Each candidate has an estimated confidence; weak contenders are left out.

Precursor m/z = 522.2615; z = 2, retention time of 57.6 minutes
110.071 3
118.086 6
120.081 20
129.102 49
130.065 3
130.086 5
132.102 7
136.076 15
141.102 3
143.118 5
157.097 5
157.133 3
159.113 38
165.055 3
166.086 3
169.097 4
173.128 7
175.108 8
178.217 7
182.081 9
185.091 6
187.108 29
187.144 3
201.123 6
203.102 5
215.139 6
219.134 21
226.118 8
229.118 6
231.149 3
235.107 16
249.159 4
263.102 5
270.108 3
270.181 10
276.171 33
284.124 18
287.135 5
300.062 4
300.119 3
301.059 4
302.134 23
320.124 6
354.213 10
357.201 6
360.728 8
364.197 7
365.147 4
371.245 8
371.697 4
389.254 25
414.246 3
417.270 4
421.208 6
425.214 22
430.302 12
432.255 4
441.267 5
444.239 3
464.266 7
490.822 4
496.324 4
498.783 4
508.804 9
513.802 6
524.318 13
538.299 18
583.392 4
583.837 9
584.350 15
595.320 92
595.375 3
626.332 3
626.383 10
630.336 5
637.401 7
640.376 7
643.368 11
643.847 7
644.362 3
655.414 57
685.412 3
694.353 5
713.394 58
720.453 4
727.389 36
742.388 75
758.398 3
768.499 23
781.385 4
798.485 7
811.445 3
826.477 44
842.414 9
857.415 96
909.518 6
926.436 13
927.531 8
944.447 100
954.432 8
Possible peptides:
1) VSDFGLSRY (0.99)
Elemental formula: C47H70N12O15 | Share of listed intensity explained: 45% | Cleavages seen: 7 of 8 | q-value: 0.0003 | Measured neutral mass: 1042.508 Da
Explained peaks: 120.081 is immonium F, 136.076 is immonium Y, 159.113 is a2, 169.097 is b2-H2O, 173.128 is internal LS-CO, 182.081 is y1, 187.108 is b2, 201.123 is internal LS, 235.107 is internal DF-CO, 263.102 is internal DF, 284.124 is b3-H2O, 302.134 is b3, 320.124 is internal DFG, 371.697 is y6^2, 414.246 is internal GLSR, 425.214 is y3, 538.299 is y4, 595.320 is y5, 742.388 is y6, 857.415 is y7, 926.436 is y8-H2O, 944.447 is y8

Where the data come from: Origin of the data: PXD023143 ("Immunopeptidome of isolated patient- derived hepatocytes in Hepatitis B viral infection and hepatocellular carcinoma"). Organism(s): Homo sapiens. Sample conditions: extract: HLA-I bound peptides (immunoprecipitation). The peptides were analyzed without enzymatic digestion. Acquired on Orbitrap Fusion Lumos with HCD.